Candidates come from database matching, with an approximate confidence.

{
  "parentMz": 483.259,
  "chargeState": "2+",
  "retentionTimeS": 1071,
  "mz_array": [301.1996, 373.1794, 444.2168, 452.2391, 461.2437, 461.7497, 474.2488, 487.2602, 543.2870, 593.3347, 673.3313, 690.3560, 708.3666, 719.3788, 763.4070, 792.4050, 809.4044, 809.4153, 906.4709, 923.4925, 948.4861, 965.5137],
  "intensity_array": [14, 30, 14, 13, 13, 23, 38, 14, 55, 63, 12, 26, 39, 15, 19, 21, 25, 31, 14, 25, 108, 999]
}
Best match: RTDAVFTR
Estimated confidence: 0.99
Modifications: none; Chemical formula: C41H68N14O13; Calculated monoisotopic mass: 964.5090 Da; Share of listed intensity explained: 81%; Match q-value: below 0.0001; Source protein: Lipoprotein (CCNA_03167, A0A0H3CCJ3); Protein's organism: Caulobacter vibrioides; Neutral mass: 964.503 Da; Residues the ladder does not order: T7-R8
Peak labels:
373.1794	b3
444.2168	b4
474.2488	precursor-H2O^2
543.2870	b5
593.3347	y5
673.3313	b6-NH3
690.3560	b6
708.3666	y6
809.4153	y7
965.5137	precursor

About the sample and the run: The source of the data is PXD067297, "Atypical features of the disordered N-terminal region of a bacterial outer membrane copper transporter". Taxonomy: Caulobacter vibrioides NA1000. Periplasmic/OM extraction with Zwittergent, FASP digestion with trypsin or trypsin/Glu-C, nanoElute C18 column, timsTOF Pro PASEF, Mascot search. Conditions of this sample: strain: NA1000; medium: PYE. Enzyme used for proteolysis: trypsin. Instrument for these spectra: timsTOF Pro.